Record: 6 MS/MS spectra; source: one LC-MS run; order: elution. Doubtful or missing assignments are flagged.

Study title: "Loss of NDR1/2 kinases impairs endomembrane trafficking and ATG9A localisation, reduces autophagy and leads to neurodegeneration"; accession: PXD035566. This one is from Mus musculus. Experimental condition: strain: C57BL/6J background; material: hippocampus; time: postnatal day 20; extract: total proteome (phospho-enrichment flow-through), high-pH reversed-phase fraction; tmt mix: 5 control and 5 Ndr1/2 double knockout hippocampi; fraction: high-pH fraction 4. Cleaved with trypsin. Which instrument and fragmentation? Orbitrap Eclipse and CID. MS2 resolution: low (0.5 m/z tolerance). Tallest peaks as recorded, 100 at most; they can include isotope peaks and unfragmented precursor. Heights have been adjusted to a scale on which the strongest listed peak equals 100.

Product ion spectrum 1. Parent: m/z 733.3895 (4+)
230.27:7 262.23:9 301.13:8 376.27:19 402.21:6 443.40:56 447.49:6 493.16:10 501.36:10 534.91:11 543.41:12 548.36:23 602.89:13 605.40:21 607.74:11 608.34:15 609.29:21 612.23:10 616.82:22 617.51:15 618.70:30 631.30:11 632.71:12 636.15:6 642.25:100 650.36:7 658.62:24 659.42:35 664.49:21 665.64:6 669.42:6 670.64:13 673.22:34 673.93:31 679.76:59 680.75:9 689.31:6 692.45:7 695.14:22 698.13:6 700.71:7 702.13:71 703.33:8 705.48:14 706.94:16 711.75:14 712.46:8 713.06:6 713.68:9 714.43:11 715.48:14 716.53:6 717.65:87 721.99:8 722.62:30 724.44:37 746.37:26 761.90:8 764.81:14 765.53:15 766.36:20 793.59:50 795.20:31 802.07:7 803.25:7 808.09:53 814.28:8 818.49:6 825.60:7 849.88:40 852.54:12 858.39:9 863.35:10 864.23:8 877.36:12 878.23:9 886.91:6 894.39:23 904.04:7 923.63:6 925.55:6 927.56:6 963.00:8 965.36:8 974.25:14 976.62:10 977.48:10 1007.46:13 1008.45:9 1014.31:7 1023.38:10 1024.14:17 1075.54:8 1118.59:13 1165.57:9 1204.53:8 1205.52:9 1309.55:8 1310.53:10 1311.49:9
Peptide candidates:
1) [+229.1629]-RLAAEDVTFIGPDTHAIQAM[+15.9949]GDK[+229.1629] (almost certain)
PTMs: a TMT 6/10/11-plex tag on the N-terminus, oxidation on M20 and a TMT 6/10/11-plex tag on K23
Elemental formula: C122[13C]8H210N32[15N]2O40S
Bond coverage: 16 of 22
Measured neutral mass: 2929.529 Da
Ions assigned: 376.27 -> y1, 548.36 -> y3, 695.14 -> y4, 766.36 -> y5, 894.39 -> y6, 1007.46 -> y7, 764.81 -> y12++, 793.59 -> y13++, 849.88 -> y14++, 923.63 -> y15++, 974.25 -> y16++, 1023.38 -> y17++, 443.40 -> b6++, 543.41 -> b8++, 616.82 -> b9++, 673.22 -> b10++, 702.13 -> b11++, 808.09 -> b13++, 858.39 -> b14++, 618.70 -> b15+++, 963.00 -> b16++, 642.25 -> b16+++, 679.76 -> b17+++, 722.62 -> b18+++, 1118.59 -> b19++, 795.20 -> b20+++, 814.28 -> b21+++, 852.54 -> b22+++, 877.36 -> y6-NH3, 878.23 -> y6-NH3 M+1, 1008.45 -> y7 M+1

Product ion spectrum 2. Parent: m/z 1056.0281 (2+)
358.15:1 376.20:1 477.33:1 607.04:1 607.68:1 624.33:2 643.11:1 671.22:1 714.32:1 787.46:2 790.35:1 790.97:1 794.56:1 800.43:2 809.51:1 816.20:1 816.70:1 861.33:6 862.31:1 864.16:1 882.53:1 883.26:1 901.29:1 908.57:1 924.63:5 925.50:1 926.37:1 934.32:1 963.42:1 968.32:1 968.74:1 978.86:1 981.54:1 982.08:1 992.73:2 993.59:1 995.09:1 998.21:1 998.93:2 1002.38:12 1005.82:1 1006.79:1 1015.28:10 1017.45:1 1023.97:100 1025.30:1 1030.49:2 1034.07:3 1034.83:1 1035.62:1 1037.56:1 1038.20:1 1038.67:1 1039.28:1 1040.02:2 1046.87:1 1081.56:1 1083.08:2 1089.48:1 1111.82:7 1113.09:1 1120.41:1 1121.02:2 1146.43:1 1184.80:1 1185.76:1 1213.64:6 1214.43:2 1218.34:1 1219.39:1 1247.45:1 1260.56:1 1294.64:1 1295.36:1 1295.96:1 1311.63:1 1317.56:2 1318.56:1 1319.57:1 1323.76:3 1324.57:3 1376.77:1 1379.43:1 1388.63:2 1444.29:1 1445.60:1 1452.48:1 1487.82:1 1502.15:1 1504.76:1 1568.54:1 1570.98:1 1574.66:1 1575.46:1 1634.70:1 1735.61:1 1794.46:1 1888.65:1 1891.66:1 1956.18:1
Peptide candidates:
1) [+229.1629]-ANQQETEM[+15.9949]FYFTK[+229.1629] (highly likely)
PTMs: a TMT 6/10/11-plex tag on the N-terminus, oxidation on M8 and a TMT 6/10/11-plex tag on K13
Elemental formula: C89[13C]8H145N19[15N]2O29S
Bond coverage: 1 of 12
Measured neutral mass: 2110.042 Da
Ions assigned: 787.46 -> y4, 1324.57 -> b9, 1002.38 -> a7

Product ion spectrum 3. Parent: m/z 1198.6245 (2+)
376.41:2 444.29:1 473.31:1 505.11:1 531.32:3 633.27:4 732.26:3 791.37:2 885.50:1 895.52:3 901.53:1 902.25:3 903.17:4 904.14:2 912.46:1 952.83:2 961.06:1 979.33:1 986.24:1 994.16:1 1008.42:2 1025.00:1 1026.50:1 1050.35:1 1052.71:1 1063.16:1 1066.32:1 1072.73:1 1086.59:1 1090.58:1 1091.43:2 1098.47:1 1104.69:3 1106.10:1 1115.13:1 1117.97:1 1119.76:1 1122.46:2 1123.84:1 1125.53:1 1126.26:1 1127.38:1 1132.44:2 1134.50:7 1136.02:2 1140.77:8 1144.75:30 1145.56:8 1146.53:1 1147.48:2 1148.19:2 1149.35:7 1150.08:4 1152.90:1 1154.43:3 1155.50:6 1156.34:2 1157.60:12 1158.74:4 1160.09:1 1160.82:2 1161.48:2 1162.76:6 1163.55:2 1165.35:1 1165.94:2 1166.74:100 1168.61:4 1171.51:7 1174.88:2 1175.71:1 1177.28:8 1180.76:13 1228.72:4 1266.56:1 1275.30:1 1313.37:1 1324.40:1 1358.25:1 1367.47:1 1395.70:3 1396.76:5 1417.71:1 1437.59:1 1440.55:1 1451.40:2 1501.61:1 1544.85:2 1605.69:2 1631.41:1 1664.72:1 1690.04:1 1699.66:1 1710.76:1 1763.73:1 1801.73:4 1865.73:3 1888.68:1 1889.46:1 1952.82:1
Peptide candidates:
1) [+229.1629]-TISPYTM[+15.9949]EGYLYVQEK[+229.1629] (highly likely)
PTMs: a TMT 6/10/11-plex tag on the N-terminus, oxidation on M7 and a TMT 6/10/11-plex tag on K16
Elemental formula: C104[13C]8H172N20[15N]2O33S
Bond coverage: 8 of 15
Measured neutral mass: 2395.234 Da
Ions assigned: 376.41 -> y1, 633.27 -> y3, 732.26 -> y4, 895.52 -> y5, 1171.51 -> y7, 1228.72 -> y8, 1605.69 -> y11, 1865.73 -> y13, 531.32 -> b3, 1168.61 -> b8, 1140.77 -> a8

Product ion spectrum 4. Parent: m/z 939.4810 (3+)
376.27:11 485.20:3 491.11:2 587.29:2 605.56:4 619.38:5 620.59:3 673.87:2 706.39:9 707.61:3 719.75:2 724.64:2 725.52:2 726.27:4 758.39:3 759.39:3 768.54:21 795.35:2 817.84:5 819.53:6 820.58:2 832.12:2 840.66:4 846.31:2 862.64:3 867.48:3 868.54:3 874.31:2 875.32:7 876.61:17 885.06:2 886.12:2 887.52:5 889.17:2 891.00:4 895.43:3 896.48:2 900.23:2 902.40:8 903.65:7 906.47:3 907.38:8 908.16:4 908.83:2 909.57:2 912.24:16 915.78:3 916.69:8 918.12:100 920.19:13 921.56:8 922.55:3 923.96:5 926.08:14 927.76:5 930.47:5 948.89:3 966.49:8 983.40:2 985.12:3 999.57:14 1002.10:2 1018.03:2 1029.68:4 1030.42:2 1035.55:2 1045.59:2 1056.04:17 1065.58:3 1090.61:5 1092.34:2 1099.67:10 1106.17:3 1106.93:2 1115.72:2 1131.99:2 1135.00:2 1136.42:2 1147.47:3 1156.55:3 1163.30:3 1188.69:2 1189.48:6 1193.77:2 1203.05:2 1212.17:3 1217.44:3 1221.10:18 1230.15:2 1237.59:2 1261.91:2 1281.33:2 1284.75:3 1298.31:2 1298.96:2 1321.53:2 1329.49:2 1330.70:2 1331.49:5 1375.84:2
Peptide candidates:
1) [+229.1629]-THNQYLLEEC[+57.0215]YAVFISNEK[+229.1629] (almost certain)
PTMs: a TMT 6/10/11-plex tag on the N-terminus, carbamidomethylation on C10 and a TMT 6/10/11-plex tag on K19
Elemental formula: C121[13C]8H196N28[15N]2O38S
Bond coverage: 7 of 18
Measured neutral mass: 2815.421 Da
Ions assigned: 376.27 -> y1, 619.38 -> y3, 706.39 -> y4, 819.53 -> y5, 966.49 -> y6, 1065.58 -> y7, 876.61 -> b12++, 926.08 -> b13++, 999.57 -> b14++, 1056.04 -> b15++, 1156.55 -> b17++, 1221.10 -> b18++, 907.38 -> y13-NH3++ or y13-H2O++, 1099.67 -> b7 or b16++, 820.58 -> y5 M+1

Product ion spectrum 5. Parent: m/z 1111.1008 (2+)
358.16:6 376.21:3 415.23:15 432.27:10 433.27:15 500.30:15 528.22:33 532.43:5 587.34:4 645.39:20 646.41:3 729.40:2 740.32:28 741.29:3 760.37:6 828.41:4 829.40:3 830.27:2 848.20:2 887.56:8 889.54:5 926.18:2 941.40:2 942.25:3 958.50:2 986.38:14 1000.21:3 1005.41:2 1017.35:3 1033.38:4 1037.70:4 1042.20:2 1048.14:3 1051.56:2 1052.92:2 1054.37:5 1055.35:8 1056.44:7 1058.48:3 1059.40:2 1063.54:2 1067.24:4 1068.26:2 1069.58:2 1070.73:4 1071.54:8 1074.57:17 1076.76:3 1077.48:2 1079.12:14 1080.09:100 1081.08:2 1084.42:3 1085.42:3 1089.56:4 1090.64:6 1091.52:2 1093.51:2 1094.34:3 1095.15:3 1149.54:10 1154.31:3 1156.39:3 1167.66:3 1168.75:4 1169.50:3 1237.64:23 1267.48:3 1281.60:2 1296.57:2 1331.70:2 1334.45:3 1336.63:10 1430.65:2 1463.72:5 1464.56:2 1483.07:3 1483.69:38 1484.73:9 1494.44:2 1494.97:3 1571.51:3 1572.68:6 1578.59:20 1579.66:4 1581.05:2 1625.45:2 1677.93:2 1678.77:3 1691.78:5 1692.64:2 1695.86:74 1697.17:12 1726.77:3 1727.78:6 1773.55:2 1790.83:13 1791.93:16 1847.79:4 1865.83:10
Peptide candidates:
1) [+229.1629]-SDPSIVLLLQC[+57.0215]DM[+15.9949]QK[+229.1629] (more likely than not)
Measured neutral mass: 2220.187 Da
Ions assigned: 376.21 -> y1, 1054.37 -> y6, 432.27 -> b2, 729.40 -> b5, 828.41 -> b6, 415.23 -> b2-NH3, 1149.54 -> y7-H2O or b9-H2O

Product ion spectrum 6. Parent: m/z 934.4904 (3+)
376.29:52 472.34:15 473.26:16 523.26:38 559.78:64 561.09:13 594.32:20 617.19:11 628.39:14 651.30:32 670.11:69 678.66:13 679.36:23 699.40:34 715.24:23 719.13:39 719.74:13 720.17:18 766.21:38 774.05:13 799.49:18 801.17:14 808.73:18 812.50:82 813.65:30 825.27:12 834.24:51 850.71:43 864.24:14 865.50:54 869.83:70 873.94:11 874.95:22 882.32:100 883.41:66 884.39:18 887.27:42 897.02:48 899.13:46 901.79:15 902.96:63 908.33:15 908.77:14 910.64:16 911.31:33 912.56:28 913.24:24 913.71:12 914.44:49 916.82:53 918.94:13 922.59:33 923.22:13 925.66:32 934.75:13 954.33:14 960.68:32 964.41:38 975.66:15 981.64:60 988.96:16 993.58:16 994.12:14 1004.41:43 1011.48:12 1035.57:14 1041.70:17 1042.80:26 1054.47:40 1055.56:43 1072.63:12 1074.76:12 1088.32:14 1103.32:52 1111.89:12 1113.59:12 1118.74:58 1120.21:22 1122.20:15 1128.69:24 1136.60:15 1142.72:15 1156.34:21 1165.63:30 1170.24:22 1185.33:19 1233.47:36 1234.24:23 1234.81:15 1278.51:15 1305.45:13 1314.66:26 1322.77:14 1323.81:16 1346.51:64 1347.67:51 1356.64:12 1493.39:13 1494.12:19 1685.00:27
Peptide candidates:
1) [+229.1629]-LVGEALLESNTVIDHVYC[+57.0215]SPSLR (almost certain)
PTMs: a TMT 6/10/11-plex tag on the N-terminus and carbamidomethylation on C18
Elemental formula: C120[13C]4H202N31[15N]O39S
Bond coverage: 16 of 22
Measured neutral mass: 2800.449 Da
Ions assigned: 472.34 -> y4, 719.13 -> y6, 882.32 -> y7, 981.64 -> y8, 1118.74 -> y9, 559.78 -> y9++, 1233.47 -> y10, 1346.51 -> y11, 774.05 -> y13++, 628.39 -> b4, 699.40 -> b5, 812.50 -> b6, 925.66 -> b7, 1054.47 -> b8, 1356.64 -> b11, 679.36 -> b11++, 911.31 -> b15++, 960.68 -> b16++, 1122.20 -> b18++, 1165.63 -> b19++, 1314.66 -> b22++, 670.11 -> b11-H2O++, 813.65 -> b6 M+1, 883.41 -> y7 M+1, 1347.67 -> y11 M+1